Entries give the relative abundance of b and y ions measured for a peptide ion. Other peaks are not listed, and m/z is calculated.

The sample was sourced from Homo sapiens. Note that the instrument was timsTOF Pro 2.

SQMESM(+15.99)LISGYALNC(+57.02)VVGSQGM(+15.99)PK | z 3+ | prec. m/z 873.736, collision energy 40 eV
(216.098 69) [b2]
(347.138 68) [b3]
(448.222 45) [y4]
(476.181 41) [b4]
(576.281 20) [y5]
(663.313 58) [y6]
(710.248 25) [b6]
(720.334 40) [y7]
(770.368 24) [y14 2+]
(819.403 100) [y8]
(823.332 56) [b7]
(842.395 19) [y16 2+]
(918.471 30) [y9]
(936.417 35) [b8]
(1078.502 33) [y10]
(1080.470 28) [b10]
(1192.545 19) [y11]
(1243.533 25) [b11]
(1305.629 21) [y12]

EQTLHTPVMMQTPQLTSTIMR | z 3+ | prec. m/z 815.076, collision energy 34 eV
(304.165 48) [y5 2+]
(359.156 54) [b3]
(472.240 41) [b4]
(519.258 43) [b9 2+]
(520.291 43) [y4]
(523.787 72) [y9 2+]
(574.311 46) [y10 2+]
(584.778 45) [b10 2+]
(607.323 40) [y5]
(648.807 81) [b11 2+]
(699.331 100) [b12 2+]
(703.860 41) [y12 2+]
(708.371 51) [y6]
(710.347 34) [b6]
(769.380 42) [y13 2+]
(821.455 14) [y7]
(906.468 21) [b8]
(918.953 27) [b16 2+]
(949.514 3) [y8]
(1037.508 45) [b9]
(1046.566 53) [y9]
(1168.549 20) [b10]
(1397.655 32) [b12]

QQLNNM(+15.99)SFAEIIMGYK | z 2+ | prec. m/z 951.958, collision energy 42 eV
(367.198 100) [y3]
(484.251 59) [b4]
(498.238 49) [y4]
(598.294 85) [b5]
(611.322 97) [y5]
(724.406 90) [y6]
(853.449 73) [y7]
(924.486 45) [y8]
(1158.586 67) [y10]
(1305.622 45) [y11]

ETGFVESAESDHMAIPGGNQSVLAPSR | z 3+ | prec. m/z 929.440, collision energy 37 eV
(288.119 19) [b3]
(359.204 18) [y3]
(430.241 26) [y4]
(435.187 18) [b4]
(534.256 23) [b5]
(543.325 23) [y5]
(591.815 100) [y12 2+]
(642.393 22) [y6]
(648.357 19) [y13 2+]
(663.298 17) [b6]
(729.425 15) [y7]
(746.306 15) [b14 2+]
(802.849 17) [b15 2+]
(857.484 9) [y8]
(950.410 15) [b9]
(965.418 25) [b19 2+]
(971.527 12) [y9]
(983.476 16) [y19 2+]
(1018.995 16) [y20 2+]
(1062.511 16) [y21 2+]
(1085.570 16) [y11]
(1127.032 13) [y22 2+]
(1176.566 23) [y23 2+]
(1182.623 12) [y12]
(1214.558 20) [b24 2+]
(1278.611 16) [y25 2+]
(1295.707 13) [y13]
(1366.744 3) [y14]
(1604.690 4) [b15]

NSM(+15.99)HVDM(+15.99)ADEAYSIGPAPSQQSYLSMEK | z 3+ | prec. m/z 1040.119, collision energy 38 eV
(276.155 29) [y2]
(407.196 79) [y3]
(494.228 24) [y4]
(581.711 65) [b10 2+]
(585.245 26) [b5]
(607.312 40) [y5]
(617.229 100) [b11 2+]
(649.308 48) [y11 2+]
(684.827 91) [y12 2+]
(698.761 52) [b12 2+]
(733.353 48) [y13 2+]
(742.277 57) [b13 2+]
(761.864 91) [y14 2+]
(770.375 28) [y6]
(798.819 8) [b14 2+]
(818.406 41) [y15 2+]
(827.330 56) [b15 2+]
(857.407 34) [y7]
(861.922 97) [y16 2+]
(911.375 58) [b17 2+]
(918.344 11) [b8]
(943.454 38) [y17 2+]
(985.466 28) [y8]
(1033.371 3) [b9]
(1113.525 30) [y9]
(1162.414 41) [b10]
(1233.451 35) [b11]
(1297.609 48) [y11]
(1356.581 38) [b25 2+]
(1396.514 51) [b12]
(1422.101 31) [b26 2+]
(1465.699 26) [y13]
(1483.546 26) [b13]
(1522.721 22) [y14]
(1635.805 32) [y15]
(1653.652 4) [b15]

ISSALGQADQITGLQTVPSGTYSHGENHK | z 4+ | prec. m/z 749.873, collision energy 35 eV
(359.193 9) [b4]
(361.172 19) [y6 2+]
(472.277 31) [b5]
(527.257 32) [y4]
(529.298 30) [b6]
(584.279 41) [y5]
(608.771 30) [y11 2+]
(657.297 100) [y12 2+]
(657.357 15) [b7]
(706.831 32) [y13 2+]
(728.394 15) [b8]
(757.355 22) [y14 2+]
(808.370 21) [y7]
(821.384 26) [y15 2+]
(843.421 20) [b9]
(877.926 6) [y16 2+]
(906.437 28) [y17 2+]
(956.961 50) [y18 2+]
(971.433 13) [y8]
(971.479 27) [b10]
(1084.563 22) [b11]
(1129.502 5) [y10]
(1135.046 44) [y21 2+]
(1185.611 19) [b12]
(1216.534 16) [y11]
(1242.632 29) [b13]
(1313.587 12) [y12]
(1355.717 20) [b14]
(1412.655 16) [y13]

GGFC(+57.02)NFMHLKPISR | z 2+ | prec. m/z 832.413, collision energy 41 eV
(262.151 23) [y2]
(422.149 24) [b4]
(472.288 100) [y4]
(536.192 13) [b5]
(600.383 49) [y5]
(683.261 11) [b6]
(713.467 35) [y6]
(814.301 15) [b7]
(850.526 24) [y7]
(951.360 20) [b8]
(981.566 22) [y8]
(1064.444 15) [b9]
(1128.635 17) [y9]
(1192.539 13) [b10]
(1289.592 34) [b11]
(1489.708 12) [b13]

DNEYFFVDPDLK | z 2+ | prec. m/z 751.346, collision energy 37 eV
(359.120 84) [b3]
(472.277 100) [y4]
(522.183 81) [b4]
(587.304 46) [y5]
(669.251 44) [b5]
(686.372 35) [y6]
(816.320 28) [b6]
(833.440 62) [y7]
(980.509 45) [y8]
(1143.572 39) [y9]
(1272.615 41) [y10]

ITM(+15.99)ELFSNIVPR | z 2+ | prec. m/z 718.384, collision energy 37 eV
(272.172 100) [y2]
(362.174 25) [b3]
(371.240 88) [y3]
(484.324 38) [y4]
(491.217 62) [b4]
(598.367 71) [y5]
(604.301 47) [b5]
(685.399 38) [y6]
(751.370 27) [b6]
(832.468 53) [y7]
(838.401 22) [b7]
(945.552 33) [y8]
(952.444 25) [b8]
(1065.529 30) [b9]
(1074.594 28) [y9]
(1221.630 27) [y10]
(1322.677 41) [y11]

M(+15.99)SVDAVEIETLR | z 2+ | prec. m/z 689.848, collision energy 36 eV
(235.075 96) [b2]
(288.203 73) [y2]
(334.143 56) [b3]
(389.251 62) [y3]
(449.170 94) [b4]
(518.293 71) [y4]
(520.207 26) [b5]
(619.276 44) [b6]
(631.377 92) [y5]
(748.318 26) [b7]
(760.420 100) [y6]
(859.488 75) [y7]
(861.402 26) [b8]
(930.525 41) [y8]
(990.445 61) [b9]
(1045.552 32) [y9]
(1144.621 56) [y10]
(1231.653 76) [y11]

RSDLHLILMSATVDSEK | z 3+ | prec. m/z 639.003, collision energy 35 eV
(305.159 81) [b5 2+]
(359.167 69) [b3]
(361.701 100) [b6 2+]
(418.243 85) [b7 2+]
(472.251 52) [b4]
(478.214 69) [y4]
(577.283 48) [y5]
(609.310 100) [b5]
(678.330 75) [y6]
(719.398 49) [b13 2+]
(722.394 87) [b6]
(749.368 37) [y7]
(776.911 56) [b14 2+]
(836.400 88) [y8]
(1080.524 19) [y10]

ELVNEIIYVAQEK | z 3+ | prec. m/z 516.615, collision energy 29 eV
(475.251 53) [y4]
(574.320 88) [y5]
(585.288 81) [b5]
(698.372 100) [b6]
(737.383 98) [y6]
(850.467 61) [y7]

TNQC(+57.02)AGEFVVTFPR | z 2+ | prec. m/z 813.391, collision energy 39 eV
(419.240 86) [y3]
(504.187 85) [b4]
(520.288 56) [y4]
(575.224 50) [b5]
(619.356 81) [y5]
(718.425 90) [y6]
(761.288 58) [b7]
(865.493 59) [y7]
(1051.557 43) [y9]
(1106.494 55) [b10]
(1122.594 48) [y10]
(1207.541 100) [b11]
(1354.610 34) [b12]
(1410.683 46) [y12]

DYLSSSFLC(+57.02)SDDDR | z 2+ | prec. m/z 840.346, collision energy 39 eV
(279.098 54) [b2]
(290.146 41) [y2]
(392.182 88) [b3]
(405.173 59) [y3]
(479.214 100) [b4]
(520.200 40) [y4]
(607.232 82) [y5]
(653.278 47) [b6]
(767.262 62) [y6]
(800.346 36) [b7]
(880.346 84) [y7]
(913.430 45) [b8]
(1027.415 47) [y8]
(1073.461 36) [b9]
(1114.447 23) [y9]
(1201.479 87) [y10]
(1288.511 42) [y11]